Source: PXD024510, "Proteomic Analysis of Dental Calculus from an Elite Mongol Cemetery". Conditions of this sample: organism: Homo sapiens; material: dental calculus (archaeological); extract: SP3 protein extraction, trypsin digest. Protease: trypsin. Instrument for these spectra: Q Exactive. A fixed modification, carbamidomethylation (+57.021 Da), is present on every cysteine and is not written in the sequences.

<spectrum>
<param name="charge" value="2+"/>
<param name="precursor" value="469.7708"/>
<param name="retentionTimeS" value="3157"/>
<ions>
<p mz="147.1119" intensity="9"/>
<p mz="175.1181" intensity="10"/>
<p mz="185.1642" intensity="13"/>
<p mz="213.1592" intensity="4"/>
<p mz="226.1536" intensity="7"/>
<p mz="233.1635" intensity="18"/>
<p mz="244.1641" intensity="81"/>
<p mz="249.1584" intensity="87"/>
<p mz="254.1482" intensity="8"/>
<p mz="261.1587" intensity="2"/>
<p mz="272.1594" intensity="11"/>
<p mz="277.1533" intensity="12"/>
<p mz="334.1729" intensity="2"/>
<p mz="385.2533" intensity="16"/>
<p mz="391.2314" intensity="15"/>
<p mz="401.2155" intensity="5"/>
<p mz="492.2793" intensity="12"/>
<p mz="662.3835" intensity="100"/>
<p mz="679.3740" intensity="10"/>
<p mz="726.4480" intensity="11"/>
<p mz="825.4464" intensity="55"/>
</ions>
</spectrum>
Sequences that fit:
* LYGITFPK (prob. 50%)
* IYGITFPK (prob. 50%)
Mass alone cannot separate the I and L versions.
Measured neutral mass: 937.527 Da
Fragment ions (best match):
m/z 662.3835: y6+
m/z 249.1584: a2+
m/z 244.1641: y2+
m/z 825.4464: y7+
m/z 391.2314: y3+
m/z 492.2793: y4+
m/z 277.1533: b2+
m/z 272.1594: internal GIT
m/z 147.1119: y1+
m/z 254.1482: internal GIT-H2O
m/z 226.1536: y2-H2O+
m/z 334.1729: b3+